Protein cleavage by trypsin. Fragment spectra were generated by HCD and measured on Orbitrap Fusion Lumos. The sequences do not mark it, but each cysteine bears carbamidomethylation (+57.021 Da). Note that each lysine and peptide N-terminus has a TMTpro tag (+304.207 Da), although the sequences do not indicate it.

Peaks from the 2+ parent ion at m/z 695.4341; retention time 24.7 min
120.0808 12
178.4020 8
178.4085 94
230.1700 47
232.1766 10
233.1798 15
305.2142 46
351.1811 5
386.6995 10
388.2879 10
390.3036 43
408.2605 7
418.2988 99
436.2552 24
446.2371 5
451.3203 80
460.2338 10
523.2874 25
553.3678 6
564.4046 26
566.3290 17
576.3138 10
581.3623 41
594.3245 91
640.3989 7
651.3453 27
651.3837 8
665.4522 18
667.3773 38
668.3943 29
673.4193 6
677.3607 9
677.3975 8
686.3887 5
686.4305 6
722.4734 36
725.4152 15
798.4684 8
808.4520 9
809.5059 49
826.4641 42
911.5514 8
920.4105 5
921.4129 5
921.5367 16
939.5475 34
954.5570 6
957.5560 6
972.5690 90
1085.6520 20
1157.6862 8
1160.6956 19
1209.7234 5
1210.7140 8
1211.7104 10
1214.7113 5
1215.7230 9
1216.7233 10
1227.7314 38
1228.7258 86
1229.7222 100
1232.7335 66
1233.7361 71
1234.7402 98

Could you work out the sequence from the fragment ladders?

The precursor appears at m/z 695.4341 with charge 2+; its neutral mass is 1388.854 Da.

y series, reading in from the C-terminus, initial value water plus a proton (19.018):
y1 451.3203: +432.3025 = K(+304.21)
y2 564.4046: +113.0843 = L/I
y3 665.4522: +101.0476 = T
y4 722.4734: +57.0212 = G
y5 809.5059: +87.0325 = S
y6 972.5690: +163.0631 = Y
Remainder from the last y ion to MH+: 417.29 = L/I with the terminal +304.21

Reading the b ions from the N-terminus, with a proton (1.007) as the start:
b1 418.2988: +417.2915 = L/I with the terminal +304.21
b2 581.3623: +163.0635 = Y
b3 668.3943: +87.0320 = S
b4 725.4152: +57.0209 = G
b5 826.4641: +101.0489 = T
b6 939.5475: +113.0834 = L/I
The last b ion falls 432.30 short of MH+ minus water, which corresponds to K(+304.21)

The peptide in the match is IYSGTIK, at 1388.852 Da by calculation. The masses do not tell L from I, so that choice is not read from the ladders.

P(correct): 99%
Marked peaks: b1+ = 418.30, y6+ = 972.57, y1+ = 451.32, y5+ = 809.51, cleaved tag = 305.21, a1+ = 390.30, b5+ = 826.46, b2+ = 581.36, y4+ = 722.47, b6+ = 939.55, b3+ = 668.39, y2+ = 564.40, y3+ = 665.45, b6-H2O+ = 921.54, b4+ = 725.42, b5-H2O+ = 808.45, a5+ = 798.47, a6+ = 911.55, a3+ = 640.40, y6-H2O+ = 954.56, a2+ = 553.37, p-H2O++ = 686.43